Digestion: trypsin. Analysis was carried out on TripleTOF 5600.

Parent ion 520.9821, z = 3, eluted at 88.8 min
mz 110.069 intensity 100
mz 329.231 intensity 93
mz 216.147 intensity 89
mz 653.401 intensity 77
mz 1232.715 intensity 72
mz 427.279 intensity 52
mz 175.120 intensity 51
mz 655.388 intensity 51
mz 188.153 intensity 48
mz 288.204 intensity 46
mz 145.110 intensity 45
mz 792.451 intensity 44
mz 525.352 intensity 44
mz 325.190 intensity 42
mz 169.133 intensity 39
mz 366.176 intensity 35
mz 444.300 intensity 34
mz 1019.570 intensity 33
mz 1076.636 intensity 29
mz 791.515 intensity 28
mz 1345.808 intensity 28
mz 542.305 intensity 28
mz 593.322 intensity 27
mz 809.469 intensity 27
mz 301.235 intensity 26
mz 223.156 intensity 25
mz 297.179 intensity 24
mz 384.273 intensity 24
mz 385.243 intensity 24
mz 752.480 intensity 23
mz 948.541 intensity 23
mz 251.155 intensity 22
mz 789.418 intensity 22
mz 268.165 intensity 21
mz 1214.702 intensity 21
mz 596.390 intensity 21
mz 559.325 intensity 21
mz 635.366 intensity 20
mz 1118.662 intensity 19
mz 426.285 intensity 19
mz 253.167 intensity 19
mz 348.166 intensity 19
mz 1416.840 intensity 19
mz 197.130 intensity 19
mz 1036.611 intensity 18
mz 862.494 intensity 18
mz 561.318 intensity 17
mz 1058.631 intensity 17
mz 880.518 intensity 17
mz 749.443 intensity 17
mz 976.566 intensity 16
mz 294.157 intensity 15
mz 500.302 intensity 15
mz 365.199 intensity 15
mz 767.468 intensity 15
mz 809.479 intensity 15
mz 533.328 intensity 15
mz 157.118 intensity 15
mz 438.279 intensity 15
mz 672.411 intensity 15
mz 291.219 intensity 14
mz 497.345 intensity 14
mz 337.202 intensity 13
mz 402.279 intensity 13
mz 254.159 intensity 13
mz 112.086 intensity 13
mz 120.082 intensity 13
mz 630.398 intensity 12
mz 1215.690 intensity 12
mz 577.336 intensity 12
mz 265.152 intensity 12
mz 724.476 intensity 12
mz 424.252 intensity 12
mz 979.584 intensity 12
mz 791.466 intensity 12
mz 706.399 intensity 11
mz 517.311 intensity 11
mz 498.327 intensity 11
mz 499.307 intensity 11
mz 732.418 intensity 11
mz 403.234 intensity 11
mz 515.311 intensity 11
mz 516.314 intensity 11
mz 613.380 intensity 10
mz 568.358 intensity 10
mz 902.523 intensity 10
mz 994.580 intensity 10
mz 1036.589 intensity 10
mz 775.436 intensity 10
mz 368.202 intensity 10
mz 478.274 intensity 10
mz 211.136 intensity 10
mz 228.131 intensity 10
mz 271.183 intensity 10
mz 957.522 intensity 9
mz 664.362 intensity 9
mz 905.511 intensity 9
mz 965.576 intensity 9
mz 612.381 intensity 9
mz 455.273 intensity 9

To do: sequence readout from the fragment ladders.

The precursor is at m/z 520.9821, its charge is 3+, and its neutral mass is 1559.924 Da.

y ladder from the C-terminus, baseline water + proton = 19.018:
y1 175.120: +156.102 = R
y3 444.300: +269.180 = tentatively L/I + R, order unknown
y4 559.325: +115.025 = D
y5 672.411: +113.086 = L/I
y6 809.469: +137.058 = H
y? 965.576: +156.107 = tentatively R, or G + V, order unknown
y? 1036.611: +71.035 = A
y? 1232.715: +196.104 = tentatively P + V, order unknown
y? 1345.808: +113.093 = L/I
From the last y ion to the intact peptide (MH+): 215.12 = A with the terminal +144.10

b-ion series, N-terminus onward, starting at 1.007 (a proton):
b1 216.147: +215.140 = A with the terminal +144.10
b2 329.231: +113.084 = L/I
b3 426.285: +97.054 = P
b4 525.352: +99.067 = V
b5 596.390: +71.038 = A
b6 653.401: +57.011 = G
b7 752.480: +99.079 = V

These singly charged ions give only part of the sequence: (+144.10)-ALPVAGVHLD<gap 269.180>R. Any L could be I.

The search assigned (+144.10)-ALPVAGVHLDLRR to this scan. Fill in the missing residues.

LR weighs 269.185, for the gap of 269.180.
Total: 1559.938 Da calculated, 1559.924 Da from the precursor.

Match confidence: confident
Peak identities: 175.120 y1; 444.300 y3; 559.325 y4; 672.411 y5; 809.469 y6; 965.576 y8; 1036.611 y9; 1232.715 y11; 1345.808 y12; 216.147 b1; 329.231 b2; 426.285 b3; 525.352 b4; 596.390 b5; 653.401 b6; 752.480 b7; 427.279 y3-NH3; 542.305 y4-NH3; 655.388 y5-NH3; 791.466 y6-H2O; 792.451 y6-NH3; 948.541 y8-NH3; 1019.570 y9-NH3; 1118.662 y10-NH3; 1214.702 y11-H2O; 1215.690 y11-NH3; 188.153 a1; 301.235 a2; 515.311 prec-NH3+++; 169.133 int(PV-CO); 197.130 int(PV); 268.165 int(PVA); 294.157 int(GVH); 325.190 int(PVAG); 366.176 int(HLD); 561.318 int(PVAGVH); 110.069 immonium H; 112.086 immonium R-NH3; 145.110 intact tag